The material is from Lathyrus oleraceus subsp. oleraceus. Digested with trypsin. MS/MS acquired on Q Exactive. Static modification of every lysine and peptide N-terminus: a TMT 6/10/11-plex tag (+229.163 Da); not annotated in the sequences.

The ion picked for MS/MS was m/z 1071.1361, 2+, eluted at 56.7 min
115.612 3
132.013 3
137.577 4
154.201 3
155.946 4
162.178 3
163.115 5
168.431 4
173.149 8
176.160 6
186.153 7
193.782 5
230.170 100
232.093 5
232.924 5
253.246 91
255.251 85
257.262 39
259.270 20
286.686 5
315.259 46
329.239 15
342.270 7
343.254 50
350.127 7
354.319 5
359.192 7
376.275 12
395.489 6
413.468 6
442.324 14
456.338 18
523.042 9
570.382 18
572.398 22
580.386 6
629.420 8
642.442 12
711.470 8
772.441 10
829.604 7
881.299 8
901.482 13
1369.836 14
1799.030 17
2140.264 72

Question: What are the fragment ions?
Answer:
376.275	y1 +K
572.398	y3 +PV
1369.836	y10
1799.030	y14
343.254	b1 +I
456.338	b2 +I
570.382	b3 +N
772.441	b5 +SD
901.482	b6 +E
711.470	y4-NH3
315.259	a1
230.170	intact tag

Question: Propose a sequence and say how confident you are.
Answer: IINSDEVQSVVRPVK
ID confidence: 99%
Not ruled out: none in contention

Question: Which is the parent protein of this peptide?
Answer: 60S ribosomal protein L4 (KIW84_061902, A0A9D4W4E5, Pisum sativum), residues 297 to 311.

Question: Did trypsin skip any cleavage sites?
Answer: It has none.

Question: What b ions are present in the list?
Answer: b1, b2, b3, b5 and b6.

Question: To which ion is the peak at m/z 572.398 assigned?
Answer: mz=572.398; ion=y3; description=the last 3 residues (PVK), charge 1+